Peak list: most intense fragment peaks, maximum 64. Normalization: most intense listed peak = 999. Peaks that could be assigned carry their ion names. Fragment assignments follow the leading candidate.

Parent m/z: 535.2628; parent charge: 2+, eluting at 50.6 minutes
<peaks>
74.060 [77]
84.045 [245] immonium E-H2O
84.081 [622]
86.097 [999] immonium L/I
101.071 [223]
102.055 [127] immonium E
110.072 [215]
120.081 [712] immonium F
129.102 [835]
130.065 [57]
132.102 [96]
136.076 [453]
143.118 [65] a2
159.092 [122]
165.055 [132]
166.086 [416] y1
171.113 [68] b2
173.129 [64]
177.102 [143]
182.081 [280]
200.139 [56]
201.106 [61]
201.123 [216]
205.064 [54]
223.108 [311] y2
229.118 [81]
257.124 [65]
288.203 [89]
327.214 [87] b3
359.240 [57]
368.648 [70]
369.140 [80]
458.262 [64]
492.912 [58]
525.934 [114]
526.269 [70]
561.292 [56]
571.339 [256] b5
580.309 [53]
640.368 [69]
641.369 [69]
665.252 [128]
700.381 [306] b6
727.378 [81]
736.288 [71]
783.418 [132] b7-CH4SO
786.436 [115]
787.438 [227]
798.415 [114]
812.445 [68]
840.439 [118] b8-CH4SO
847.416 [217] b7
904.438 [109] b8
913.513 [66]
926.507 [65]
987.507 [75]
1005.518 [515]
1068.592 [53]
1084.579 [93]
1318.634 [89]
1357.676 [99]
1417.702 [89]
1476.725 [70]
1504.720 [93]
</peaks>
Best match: VARLMEM[Oxidation]GF (confidence 99%)
Chemical formula: C46H76N12O13S2; Matched intensity: 38%; Bonds covered: 6 of 8; Source protein: Ubiquitin-associated domain-containing protein 2 (UBAC2, Q8NBM4); Species: Homo sapiens

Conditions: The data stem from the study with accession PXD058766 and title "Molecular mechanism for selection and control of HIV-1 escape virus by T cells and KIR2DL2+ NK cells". Species in the dataset: Homo sapiens and Human immunodeficiency virus 1. Conditions of this sample: strain: CD4.221-C*12:02; material: B lymphoblastoid cells; treatment: HIV-1 NL4-3 PolV472A infection; genotype: virus Pol V472A mutant; time: 3 days post infection; extract: HLA class I peptides (W6/32 immunoprecipitation); fraction: even fraction pool. These peptides were analyzed without prior protease digestion. Instrument for these spectra: Q Exactive HF.